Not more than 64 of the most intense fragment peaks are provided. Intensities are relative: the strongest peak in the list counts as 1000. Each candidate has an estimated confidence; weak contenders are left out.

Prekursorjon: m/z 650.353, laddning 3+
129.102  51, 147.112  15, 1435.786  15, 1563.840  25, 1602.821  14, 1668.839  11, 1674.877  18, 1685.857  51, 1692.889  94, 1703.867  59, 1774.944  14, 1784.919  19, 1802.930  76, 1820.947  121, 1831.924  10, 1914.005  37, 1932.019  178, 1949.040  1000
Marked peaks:
  147.112 y1
  1435.786 y13
  1563.840 y14
  1692.889 y15
  1820.947 y16
  1602.821 b14
  1703.867 b15
  1802.930 b16
  129.102 y1-H2O
  1674.877 y15-H2O
  1685.857 b15-H2O
  1784.919 b16-H2O
  1774.944 a16
  1949.040 precursor
Hits:
* KQEQFKVDREGGLSTVK (90%)
Molecular formula: C84H141N25O28; Calculated monoisotopic mass: 1948.0378 Da; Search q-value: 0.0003

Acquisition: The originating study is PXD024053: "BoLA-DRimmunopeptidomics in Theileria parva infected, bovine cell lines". Derived from Bos taurus. Data were acquired on peptides that had not been treated with a protease.